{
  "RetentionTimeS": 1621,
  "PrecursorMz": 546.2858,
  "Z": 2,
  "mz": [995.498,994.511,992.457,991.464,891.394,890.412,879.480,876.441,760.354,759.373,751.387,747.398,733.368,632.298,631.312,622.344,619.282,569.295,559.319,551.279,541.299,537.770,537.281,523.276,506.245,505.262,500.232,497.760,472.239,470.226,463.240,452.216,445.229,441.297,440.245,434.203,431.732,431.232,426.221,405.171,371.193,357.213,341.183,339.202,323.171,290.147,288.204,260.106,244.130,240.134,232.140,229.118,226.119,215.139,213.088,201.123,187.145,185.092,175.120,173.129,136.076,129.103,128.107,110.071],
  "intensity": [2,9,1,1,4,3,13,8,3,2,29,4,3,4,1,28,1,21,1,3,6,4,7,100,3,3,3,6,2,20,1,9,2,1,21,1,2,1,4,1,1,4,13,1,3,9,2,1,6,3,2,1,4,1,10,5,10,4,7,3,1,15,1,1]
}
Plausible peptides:
#1 PDKEVPGHGR, probability 99%
Modifications: none
Calculated monoisotopic mass: 1090.5520 Da
Error: +4.7 ppm
From protein: Holliday junction recognition protein (HJURP, Q8NCD3)
Protein positions: 565-574
Ion assignments: {"110.071": "immonium H", "175.120": "y1", "185.092": "a2", "201.123": "EV-CO internal", "213.088": "b2", "229.118": "EV internal", "232.140": "y2", "244.130": "DK internal", "323.171": "b3-H2O", "339.202": "KEV-H2O internal", "341.183": "b3", "357.213": "KEV internal", "426.221": "y4", "431.732": "y8-NH3^2", "440.245": "y8^2", "452.216": "b4-H2O", "470.226": "b4", "472.239": "DKEV internal", "497.760": "y9^2", "506.245": "y5-NH3", "523.276": "y5", "537.281": "precursor-H2O^2", "537.770": "precursor-NH3^2", "541.299": "a5", "551.279": "b5-H2O", "569.295": "b5", "622.344": "y6", "751.387": "y7", "879.480": "y8", "994.511": "y9"}

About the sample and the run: Sample origin: Homo sapiens. Spectra were acquired by HCD fragmentation.